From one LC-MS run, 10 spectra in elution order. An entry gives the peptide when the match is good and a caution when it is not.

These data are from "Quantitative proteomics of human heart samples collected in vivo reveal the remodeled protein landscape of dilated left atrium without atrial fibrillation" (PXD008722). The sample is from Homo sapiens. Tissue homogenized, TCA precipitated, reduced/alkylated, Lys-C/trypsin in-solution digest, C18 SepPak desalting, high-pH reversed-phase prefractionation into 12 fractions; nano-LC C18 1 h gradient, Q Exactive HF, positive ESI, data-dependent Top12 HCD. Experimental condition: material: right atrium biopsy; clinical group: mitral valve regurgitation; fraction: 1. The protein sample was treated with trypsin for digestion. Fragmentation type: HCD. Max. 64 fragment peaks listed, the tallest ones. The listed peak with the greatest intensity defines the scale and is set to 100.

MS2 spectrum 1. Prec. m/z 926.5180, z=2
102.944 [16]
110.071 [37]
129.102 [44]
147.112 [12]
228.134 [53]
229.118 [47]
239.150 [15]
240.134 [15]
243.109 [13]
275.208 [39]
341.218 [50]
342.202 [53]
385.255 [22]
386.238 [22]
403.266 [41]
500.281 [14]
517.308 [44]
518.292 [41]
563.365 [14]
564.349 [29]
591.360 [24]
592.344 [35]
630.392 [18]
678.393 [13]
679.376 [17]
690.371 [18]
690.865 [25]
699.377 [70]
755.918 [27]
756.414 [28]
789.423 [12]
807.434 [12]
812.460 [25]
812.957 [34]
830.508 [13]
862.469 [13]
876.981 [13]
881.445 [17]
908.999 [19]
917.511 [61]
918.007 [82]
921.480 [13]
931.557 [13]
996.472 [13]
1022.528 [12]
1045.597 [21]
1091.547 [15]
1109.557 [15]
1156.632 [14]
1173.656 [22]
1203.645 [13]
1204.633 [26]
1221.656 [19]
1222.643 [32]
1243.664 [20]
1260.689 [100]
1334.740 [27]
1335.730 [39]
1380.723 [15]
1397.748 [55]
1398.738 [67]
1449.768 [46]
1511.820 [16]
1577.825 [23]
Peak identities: imm H 110.071, y1-H2O 129.102, y1 147.112, IN internal 228.134, b2 229.118, QN internal 243.109, y2 275.208, LIN internal 341.218, b3 342.202, y3-H2O 385.255, y3-NH3 386.238, y3 403.266, y4-NH3 500.281, y4 517.308, a5 564.349, b5 592.344, y5 630.392, b6 679.376, y12-H2O++ 690.371, y12-NH3++ 690.865, y12++ 699.377, y13++ 755.918, y13++ iso1 756.414, b14++ 789.423, b7 807.434, y14++ 812.460, y14++ iso1 812.957, y7 830.508, y15++ 876.981, precursor-H2O++ 917.511, precursor-NH3++ 918.007, b8 921.480, y8 931.557, b9 1022.528, y9 1045.597, b10-H2O 1091.547, b10 1109.557, y10-NH3 1156.632, y10 1173.656, b11-H2O 1204.633, b11 1222.643, y11-NH3 1243.664, y11 1260.689, b12 1335.730, y12-NH3 1380.723, y12 1397.748, b13 1449.768, b14 1577.825
Possible sequences:
- VQ[Deamidated]LLHSQNTSLINQKK (prob. 0.95)

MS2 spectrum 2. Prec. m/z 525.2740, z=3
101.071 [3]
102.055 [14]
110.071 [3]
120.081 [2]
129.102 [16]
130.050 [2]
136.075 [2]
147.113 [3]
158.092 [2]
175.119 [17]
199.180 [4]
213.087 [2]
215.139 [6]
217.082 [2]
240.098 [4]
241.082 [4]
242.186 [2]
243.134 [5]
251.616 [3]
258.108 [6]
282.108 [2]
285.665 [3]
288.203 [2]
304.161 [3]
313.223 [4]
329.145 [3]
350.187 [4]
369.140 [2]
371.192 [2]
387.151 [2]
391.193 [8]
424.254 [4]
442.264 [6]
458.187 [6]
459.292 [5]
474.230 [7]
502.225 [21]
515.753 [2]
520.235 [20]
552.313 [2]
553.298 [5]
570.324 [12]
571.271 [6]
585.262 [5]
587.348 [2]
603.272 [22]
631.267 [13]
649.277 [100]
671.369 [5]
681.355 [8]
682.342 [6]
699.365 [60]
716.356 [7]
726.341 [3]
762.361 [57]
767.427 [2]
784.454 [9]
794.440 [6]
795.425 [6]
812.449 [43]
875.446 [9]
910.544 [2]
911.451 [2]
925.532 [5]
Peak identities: imm Q 101.071, imm E 102.055, y1-NH3 158.092, y1 175.119, EL-CO internal 215.139, T[Formyl]S internal 217.082, EQ-H2O internal 240.098, b2 242.186, EL internal 243.134, y4-H2O++ 251.616, EQ internal 258.108, b5++ 285.665, y2 304.161, b3 313.223, AEQ internal 329.145, b6++ 350.187, EQE-H2O internal 369.140, QEL internal 371.192, EQE internal 387.151, y3 391.193, b4-H2O 424.254, b4 442.264, AEQE internal 458.187, y4-H2O 502.225, y4 520.235, b5-H2O 552.313, b5-NH3 553.298, b5 570.324, y5-H2O 631.267, y5 649.277, a6 671.369, b6-H2O 681.355, b6-NH3 682.342, b6 699.365, y6 762.361, a7 784.454, b7-H2O 794.440, b7-NH3 795.425, b7 812.449, y7 875.446, b8 925.532
Possible sequences:
- KLAEQELIET[Formyl]SER (prob. 0.85)
- something unlisted (prob. 0.15)

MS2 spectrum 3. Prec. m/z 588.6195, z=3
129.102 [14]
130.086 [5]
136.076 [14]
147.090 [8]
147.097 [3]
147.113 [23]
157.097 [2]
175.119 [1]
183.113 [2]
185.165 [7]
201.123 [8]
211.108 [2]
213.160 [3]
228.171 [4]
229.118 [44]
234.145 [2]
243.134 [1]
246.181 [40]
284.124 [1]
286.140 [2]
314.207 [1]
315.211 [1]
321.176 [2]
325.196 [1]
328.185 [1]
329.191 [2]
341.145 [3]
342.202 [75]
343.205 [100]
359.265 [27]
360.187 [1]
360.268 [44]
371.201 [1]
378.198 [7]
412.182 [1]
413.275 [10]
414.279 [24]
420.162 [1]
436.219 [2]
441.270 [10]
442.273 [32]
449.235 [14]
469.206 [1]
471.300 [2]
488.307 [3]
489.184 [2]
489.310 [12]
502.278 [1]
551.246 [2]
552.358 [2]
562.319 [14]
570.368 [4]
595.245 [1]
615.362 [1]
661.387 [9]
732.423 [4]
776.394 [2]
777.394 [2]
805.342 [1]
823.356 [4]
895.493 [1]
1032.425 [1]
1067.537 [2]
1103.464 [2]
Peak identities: y1-H2O 129.102, y1-NH3 130.086, imm Y 136.076, y1 147.113, a2 201.123, b2-H2O 211.108, b2 229.118, y2 234.145, PAD internal 284.124, b3 286.140, y3 321.176, GPAD internal 341.145, y4-H2O 360.187, y4 378.198, PADQ internal 412.182, b5-H2O 436.219, y5 449.235, PADQG internal 469.206, b6-H2O 551.246, y6 562.319, y7 661.387, y8 732.423, y9 895.493, b10 1032.425, y11 1067.537, b11 1103.464
Possible sequences:
- EVGPADQGS[Formyl]YAVIAGSSK (prob. 0.85)
- something unlisted (prob. 0.15)

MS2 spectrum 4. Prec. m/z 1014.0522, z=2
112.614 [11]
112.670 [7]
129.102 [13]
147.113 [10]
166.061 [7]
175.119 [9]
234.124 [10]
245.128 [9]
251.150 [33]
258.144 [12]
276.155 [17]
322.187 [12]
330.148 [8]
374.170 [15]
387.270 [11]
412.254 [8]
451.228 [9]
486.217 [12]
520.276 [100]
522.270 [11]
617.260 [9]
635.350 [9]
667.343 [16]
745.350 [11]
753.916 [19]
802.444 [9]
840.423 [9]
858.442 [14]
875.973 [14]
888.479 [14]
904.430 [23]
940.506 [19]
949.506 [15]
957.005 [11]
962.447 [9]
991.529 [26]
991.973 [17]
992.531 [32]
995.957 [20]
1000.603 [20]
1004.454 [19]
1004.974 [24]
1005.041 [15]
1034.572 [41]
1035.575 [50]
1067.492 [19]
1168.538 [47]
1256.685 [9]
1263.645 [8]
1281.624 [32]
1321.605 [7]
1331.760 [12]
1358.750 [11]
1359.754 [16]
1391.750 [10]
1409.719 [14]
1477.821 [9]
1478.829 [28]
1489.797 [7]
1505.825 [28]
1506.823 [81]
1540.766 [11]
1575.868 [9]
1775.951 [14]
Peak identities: y1-H2O 129.102, y1 147.113, FP internal 245.128, b2 251.150, y2-H2O 258.144, y2 276.155, b3 322.187, PFE internal 374.170, b4 451.228, y4 520.276, b5 522.270, b6 635.350, y5 667.343, b13++ 753.916, b14++ 802.444, b15++ 875.973, y15++ 888.479, b16++ 940.506, y16++ 957.005, y8 992.531, precursor-NH3++ 1005.041, b9 1034.572, b9 iso1 1035.575, y10 1263.645, a12 1331.760, b12 1359.754, y11 1391.750, a13 1478.829, b13-NH3 1489.797, b13 1506.823, y13 1575.868, y15 1775.951
Possible sequences:
- LHAEAIKRDPN[Deamidated]LFPFEK picked at isotope +1 (prob. 0.85)
- something unlisted (prob. 0.15)

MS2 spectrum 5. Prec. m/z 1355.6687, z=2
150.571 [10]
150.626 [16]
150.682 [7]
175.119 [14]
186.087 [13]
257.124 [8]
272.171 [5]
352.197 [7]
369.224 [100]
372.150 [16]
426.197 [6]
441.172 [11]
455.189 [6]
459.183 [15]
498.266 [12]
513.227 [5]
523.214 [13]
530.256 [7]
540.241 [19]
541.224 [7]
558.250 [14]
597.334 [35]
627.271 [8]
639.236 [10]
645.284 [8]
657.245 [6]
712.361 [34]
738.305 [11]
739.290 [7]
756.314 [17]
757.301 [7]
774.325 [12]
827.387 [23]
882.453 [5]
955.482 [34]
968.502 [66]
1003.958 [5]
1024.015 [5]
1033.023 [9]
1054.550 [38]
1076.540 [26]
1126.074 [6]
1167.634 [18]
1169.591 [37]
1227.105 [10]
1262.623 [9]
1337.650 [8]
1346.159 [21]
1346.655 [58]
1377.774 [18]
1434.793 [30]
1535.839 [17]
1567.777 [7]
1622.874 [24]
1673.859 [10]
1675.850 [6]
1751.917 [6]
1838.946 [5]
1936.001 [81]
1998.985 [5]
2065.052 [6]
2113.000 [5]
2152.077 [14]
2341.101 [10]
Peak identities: y1 175.119, b2 186.087, b3 257.124, y2 272.171, y3-NH3 352.197, y3 369.224, b4 372.150, b5-H2O 441.172, b5 459.183, y4 498.266, a6 530.256, b6-H2O 540.241, b6-NH3 541.224, b6 558.250, y5 597.334, b7-H2O 627.271, b7 645.284, y6 712.361, b8-H2O 756.314, b8-NH3 757.301, b8 774.325, y7 827.387, y8 955.482, y18++ 968.502, y19-H2O++ 1024.015, y19++ 1033.023, y9 1054.550, y20++ 1076.540, y21++ 1126.074, y10 1167.634, y22++ 1169.591, y23++ 1227.105, y24++ 1262.623, precursor-H2O++ 1346.159, precursor-NH3++ 1346.655, y12 1377.774, y13 1434.793, y14 1535.839, y15 1622.874, y16 1751.917, y17 1838.946, y18 1936.001, y19 2065.052, b21 2113.000, y20 2152.077, b23 2341.101
Possible sequences:
- NAADSVSEPSESTGPIIVKDDVEPPR picked at isotope +1 (prob. 0.99)

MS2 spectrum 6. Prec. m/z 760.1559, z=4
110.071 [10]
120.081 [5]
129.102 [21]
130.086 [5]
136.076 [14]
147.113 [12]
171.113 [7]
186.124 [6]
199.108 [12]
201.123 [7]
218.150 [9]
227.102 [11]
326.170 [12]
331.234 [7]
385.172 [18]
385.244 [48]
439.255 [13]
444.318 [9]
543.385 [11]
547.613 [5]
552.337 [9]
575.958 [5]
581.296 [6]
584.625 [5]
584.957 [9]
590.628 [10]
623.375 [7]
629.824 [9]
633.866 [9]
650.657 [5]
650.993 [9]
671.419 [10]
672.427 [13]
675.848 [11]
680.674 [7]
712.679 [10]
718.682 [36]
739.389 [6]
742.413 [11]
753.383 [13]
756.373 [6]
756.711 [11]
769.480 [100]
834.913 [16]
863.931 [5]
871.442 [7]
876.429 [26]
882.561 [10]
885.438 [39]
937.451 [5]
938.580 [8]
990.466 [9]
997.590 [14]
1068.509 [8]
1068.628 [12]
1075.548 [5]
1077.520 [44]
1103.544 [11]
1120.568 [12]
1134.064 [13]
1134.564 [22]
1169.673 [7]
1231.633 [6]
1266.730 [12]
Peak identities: imm H 110.071, y1-H2O 129.102, y1-NH3 130.086, imm Y 136.076, y1 147.113, TP-CO internal 171.113, TP internal 199.108, y2-NH3 201.123, y2 218.150, PE internal 227.102, DLP internal 326.170, y3 331.234, PTAD internal 385.172, y7++ 385.244, LPEV internal 439.255, y4 444.318, y5 543.385, PEVLL internal 552.337, b14+++ 590.628, PEVLLA internal 623.375, y12++ 633.866, y6 672.427, b11-H2O++ 675.848, b18+++ 718.682, b12++ 753.383, b19+++ 756.373, b19+++ iso1 756.711, y7 769.480, b13++ 834.913, y8 882.561, b14++ 885.438, b8 990.466, y9 997.590, b18-H2O++ 1068.509, y10 1068.628, a9 1075.548, b18++ 1077.520, b9 1103.544, b19++ 1134.064, b19++ iso1 1134.564, y11 1169.673, b10 1231.633, y12 1266.730
Possible sequences:
- LYREQGENIKHHYTPTADLPEVLLAK picked at isotope +2 (prob. 0.99)

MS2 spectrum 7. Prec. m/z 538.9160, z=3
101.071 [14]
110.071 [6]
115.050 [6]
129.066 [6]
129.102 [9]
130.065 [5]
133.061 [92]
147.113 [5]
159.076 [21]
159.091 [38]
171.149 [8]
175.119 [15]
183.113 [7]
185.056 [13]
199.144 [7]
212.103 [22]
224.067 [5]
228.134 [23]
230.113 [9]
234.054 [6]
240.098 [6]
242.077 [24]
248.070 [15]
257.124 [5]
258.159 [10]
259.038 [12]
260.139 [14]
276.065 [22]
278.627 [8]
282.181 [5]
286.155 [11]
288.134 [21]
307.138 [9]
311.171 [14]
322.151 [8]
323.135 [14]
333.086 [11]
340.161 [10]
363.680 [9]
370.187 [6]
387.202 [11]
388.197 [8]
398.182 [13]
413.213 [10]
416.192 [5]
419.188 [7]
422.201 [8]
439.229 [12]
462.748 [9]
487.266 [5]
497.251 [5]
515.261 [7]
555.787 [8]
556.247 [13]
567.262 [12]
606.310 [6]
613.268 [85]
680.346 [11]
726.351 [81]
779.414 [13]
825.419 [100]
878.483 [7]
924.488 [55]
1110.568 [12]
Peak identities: GA-CO internal 101.071, imm H 110.071, GA internal 129.066, imm W 159.091, VV-CO internal 171.149, y1 175.119, VV internal 199.144, GAT-H2O internal 212.103, GAT internal 230.113, a2 248.070, WV-CO internal 258.159, TW-CO internal 260.139, b2 276.065, y4++ 278.627, WV internal 286.155, TW internal 288.134, y5++ 307.138, b3 333.086, y6++ 363.680, TWV internal 387.202, y7++ 413.213, GATW internal 416.192, y3 419.188, y8++ 462.748, y9++ 555.787, y4 556.247, y10++ 606.310, y5 613.268, y6 726.351, y7 825.419, y8 924.488, y9 1110.568
Possible sequences:
- DC[Carbamidomethyl]GATWVVLGHS[Formyl]ER (prob. 0.90)

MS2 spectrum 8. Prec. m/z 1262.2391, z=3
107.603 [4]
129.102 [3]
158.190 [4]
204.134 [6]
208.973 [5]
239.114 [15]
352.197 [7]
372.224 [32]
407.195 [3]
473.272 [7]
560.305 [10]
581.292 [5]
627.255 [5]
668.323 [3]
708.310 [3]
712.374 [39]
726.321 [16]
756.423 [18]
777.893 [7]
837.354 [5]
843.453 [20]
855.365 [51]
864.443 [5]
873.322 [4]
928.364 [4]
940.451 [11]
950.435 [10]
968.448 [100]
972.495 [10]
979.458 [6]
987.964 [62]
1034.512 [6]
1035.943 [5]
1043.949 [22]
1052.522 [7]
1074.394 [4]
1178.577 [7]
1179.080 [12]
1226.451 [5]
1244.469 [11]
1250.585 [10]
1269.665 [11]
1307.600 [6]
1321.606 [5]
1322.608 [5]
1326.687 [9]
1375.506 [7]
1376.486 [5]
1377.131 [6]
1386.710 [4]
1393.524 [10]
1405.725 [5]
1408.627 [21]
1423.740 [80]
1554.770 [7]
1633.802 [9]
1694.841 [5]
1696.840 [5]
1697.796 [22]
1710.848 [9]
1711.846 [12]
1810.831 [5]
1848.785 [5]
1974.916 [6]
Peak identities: y1-H2O 129.102, y2 204.134, b2 239.114, b3 352.197, y4 372.224, y5 473.272, y6 560.305, PGPSLE internal 581.292, b5 627.255, b6-H2O 708.310, y15++ 712.374, b6 726.321, y8 756.423, y16++ 777.893, b7-H2O 837.354, y9 843.453, b7 855.365, a8 940.451, b8-H2O 950.435, b8 968.448, y10 972.495, b11 1250.585, y13 1269.665, b12 1307.600, y14 1326.687, y15-H2O 1405.725, y28++ 1408.627, y15 1423.740, y16 1554.770
Possible sequences:
- THLC[Carbamidomethyl]DVEIPGQGPM[Oxidation]C[Carbamidomethyl]ESNSTMPGPSLESPVSTPAGK picked at isotope +1 (prob. 0.90)

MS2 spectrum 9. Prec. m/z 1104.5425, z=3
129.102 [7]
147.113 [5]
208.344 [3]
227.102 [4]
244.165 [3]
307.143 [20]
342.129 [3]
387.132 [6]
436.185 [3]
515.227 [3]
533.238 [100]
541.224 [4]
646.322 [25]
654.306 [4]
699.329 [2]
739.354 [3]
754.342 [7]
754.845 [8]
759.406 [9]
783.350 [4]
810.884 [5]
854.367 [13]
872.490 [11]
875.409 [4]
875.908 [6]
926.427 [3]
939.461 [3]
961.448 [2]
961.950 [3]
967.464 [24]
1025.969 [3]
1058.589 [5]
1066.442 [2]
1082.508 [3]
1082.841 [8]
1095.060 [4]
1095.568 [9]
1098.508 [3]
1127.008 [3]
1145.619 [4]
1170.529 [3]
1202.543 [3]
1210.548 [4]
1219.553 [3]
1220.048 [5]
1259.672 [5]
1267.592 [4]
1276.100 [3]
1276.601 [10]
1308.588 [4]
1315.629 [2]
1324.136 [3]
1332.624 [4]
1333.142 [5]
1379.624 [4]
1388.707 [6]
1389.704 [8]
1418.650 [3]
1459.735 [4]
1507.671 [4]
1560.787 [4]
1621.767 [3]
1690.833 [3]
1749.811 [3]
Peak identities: y1-H2O 129.102, y1 147.113, PE internal 227.102, y2 307.143, PED internal 342.129, PEC[Carbamidomethyl] internal 387.132, y3 436.185, y4-H2O 515.227, y4 533.238, PEDAQ internal 541.224, y5 646.322, PEDAQL internal 654.306, b7 739.354, b14++ 754.342, b14++ iso1 754.845, y6 759.406, b15++ 810.884, y7 872.490, b16++ 875.409, b16++ iso1 875.908, b18++ 961.448, b18++ iso1 961.950, b9 967.464, b19++ 1025.969, y9 1058.589, y10 1145.619, b23-H2O++ 1210.548, b23++ 1219.553, b23++ iso1 1220.048, y11 1259.672, b24-NH3++ 1267.592, b24++ 1276.100, b24++ iso1 1276.601, b12 1308.588, b25-NH3++ 1324.136, b13 1379.624, y12 1388.707, y12 iso1 1389.704, y13 1459.735, b14 1507.671, y14 1560.787, b16 1749.811
Possible sequences:
- AMKDGVHDIPEDAQLETAENSSVIIIPEC[Carbamidomethyl]K picked at isotope +2 (prob. 0.99)

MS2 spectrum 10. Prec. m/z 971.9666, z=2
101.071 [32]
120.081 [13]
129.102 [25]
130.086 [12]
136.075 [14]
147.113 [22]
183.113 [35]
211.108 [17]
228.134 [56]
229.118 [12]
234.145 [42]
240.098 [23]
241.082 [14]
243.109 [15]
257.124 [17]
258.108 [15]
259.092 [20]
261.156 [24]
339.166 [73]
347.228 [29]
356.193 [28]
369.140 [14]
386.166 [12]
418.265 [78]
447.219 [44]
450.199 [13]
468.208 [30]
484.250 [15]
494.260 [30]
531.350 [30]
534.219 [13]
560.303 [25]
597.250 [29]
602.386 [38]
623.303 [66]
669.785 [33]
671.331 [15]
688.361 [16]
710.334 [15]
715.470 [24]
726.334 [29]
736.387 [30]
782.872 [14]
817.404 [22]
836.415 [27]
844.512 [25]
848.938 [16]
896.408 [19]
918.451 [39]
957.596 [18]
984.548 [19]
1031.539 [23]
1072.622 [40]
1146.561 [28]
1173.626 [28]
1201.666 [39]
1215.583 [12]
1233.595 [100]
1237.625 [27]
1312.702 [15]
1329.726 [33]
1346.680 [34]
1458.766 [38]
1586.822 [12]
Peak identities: imm Q 101.071, y1-H2O 129.102, y1-NH3 130.086, y1 147.113, b2-NH3 211.108, b2 228.134, y3 261.156, b3 339.166, y5 447.219, b4-H2O 450.199, b4 468.208, y6 560.303, b5 597.250, y7-NH3 671.331, y7 688.361, b6 710.334, y8 817.404, y9 918.451, y10 1031.539, y11 1146.561, y12-H2O 1215.583, y12 1233.595, y13 1346.680
Possible sequences:
- NLQ[Ammonia-loss]EEISDLTEQLGEGGK (prob. 0.50)
- N[Ammonia-loss]LQEEISDLTEQLGEGGK (prob. 0.15)
- something unlisted (prob. 0.35)